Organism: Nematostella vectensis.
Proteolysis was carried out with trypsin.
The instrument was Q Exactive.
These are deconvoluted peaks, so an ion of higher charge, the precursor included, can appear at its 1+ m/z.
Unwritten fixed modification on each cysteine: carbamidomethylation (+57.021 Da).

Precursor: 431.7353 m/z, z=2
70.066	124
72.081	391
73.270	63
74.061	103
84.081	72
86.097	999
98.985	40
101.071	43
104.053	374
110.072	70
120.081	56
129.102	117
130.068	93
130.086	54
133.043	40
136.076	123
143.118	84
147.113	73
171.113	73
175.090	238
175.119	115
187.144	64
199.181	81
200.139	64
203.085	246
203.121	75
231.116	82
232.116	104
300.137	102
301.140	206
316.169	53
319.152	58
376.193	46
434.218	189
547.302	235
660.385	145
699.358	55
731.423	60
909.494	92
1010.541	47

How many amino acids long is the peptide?
It has 7 residues.

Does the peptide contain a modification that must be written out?
Nope.

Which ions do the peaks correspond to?
L/I immonium: 86.097
V immonium: 72.081
M immonium: 104.053
b2: 203.085
a2: 175.090
y4: 547.302
y3: 434.218
y5: 660.385
y1: 175.119
y6: 731.423
b3: 316.169
C(cam) immonium: 133.043

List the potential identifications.
MAIIVCR
Assignment confidence: 95%

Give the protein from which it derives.
Uncharacterized protein (NEMVEDRAFT_v1g248025, A7SXZ3), residues 221 to 227.

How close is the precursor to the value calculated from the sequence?
Referenced to the computed m/z of 431.7355, the error is -0.5 ppm.

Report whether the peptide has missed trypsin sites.
No.